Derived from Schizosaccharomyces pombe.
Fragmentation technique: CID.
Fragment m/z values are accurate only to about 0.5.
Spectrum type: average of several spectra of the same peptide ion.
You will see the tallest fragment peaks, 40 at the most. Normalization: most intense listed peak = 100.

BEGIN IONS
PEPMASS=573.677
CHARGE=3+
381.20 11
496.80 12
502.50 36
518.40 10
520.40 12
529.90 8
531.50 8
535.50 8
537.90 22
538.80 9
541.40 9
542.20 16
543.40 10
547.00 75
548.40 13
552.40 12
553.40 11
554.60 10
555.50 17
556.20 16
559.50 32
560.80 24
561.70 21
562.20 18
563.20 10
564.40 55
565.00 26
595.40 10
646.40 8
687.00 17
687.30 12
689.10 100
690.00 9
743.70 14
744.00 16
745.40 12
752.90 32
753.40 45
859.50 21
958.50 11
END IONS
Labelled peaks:
m/z 559.50: y5
m/z 745.40: y7 +AD
m/z 859.50: y8 +N
m/z 958.50: y9 +V
m/z 548.40: y10++ +H
m/z 689.10: y13++ +PIA
m/z 753.40: y14++ +K
m/z 502.50: y14+++
m/z 381.20: b7++
m/z 687.00: b13++
m/z 743.70: b14++ +I
m/z 541.40: y5-H2O
Likeliest peptide: TLKPIAHVNADVLISK
Probability correct: 0.99
PTMs: none
Formula: C78H135N21O22
Theoretical neutral mass: 1718.0091 Da
Source protein: Glycerophosphocholine phosphodiesterase gde1 (gde1, Q9C104)
Position in protein: 737-752
Organism: Schizosaccharomyces pombe